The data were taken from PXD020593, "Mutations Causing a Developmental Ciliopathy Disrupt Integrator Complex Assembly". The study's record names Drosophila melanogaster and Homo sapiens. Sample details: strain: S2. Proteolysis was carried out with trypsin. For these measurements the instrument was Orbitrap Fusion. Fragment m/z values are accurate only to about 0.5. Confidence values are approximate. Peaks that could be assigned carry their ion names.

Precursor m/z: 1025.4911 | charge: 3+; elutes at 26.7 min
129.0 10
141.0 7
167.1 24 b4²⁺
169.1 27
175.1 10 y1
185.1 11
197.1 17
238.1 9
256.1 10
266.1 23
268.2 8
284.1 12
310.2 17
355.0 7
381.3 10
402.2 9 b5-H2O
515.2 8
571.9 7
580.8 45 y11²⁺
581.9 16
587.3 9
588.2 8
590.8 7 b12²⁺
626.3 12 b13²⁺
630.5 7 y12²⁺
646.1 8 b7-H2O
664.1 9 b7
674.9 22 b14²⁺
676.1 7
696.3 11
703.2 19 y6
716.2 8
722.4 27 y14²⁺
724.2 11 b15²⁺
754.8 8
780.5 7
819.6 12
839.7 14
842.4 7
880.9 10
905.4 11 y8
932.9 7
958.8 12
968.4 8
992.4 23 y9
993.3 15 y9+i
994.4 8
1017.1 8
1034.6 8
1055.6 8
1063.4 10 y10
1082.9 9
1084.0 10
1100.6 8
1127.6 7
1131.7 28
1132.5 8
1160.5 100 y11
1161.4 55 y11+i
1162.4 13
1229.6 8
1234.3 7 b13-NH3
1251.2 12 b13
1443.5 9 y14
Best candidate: TSSGSMLGSEDQAPVLAPSVPASSDSQALER
ID confidence: 0.90
Runners-up: none in contention
Monoisotopic mass: 3073.4510 Da; Error: +0.2 ppm; Bonds covered: 14 of 30; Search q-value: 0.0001; Residues the ladder does not order: T1-G4, S5-L7, G8-Q12, L16-A17, P18-S19, S24-D25, S26-E30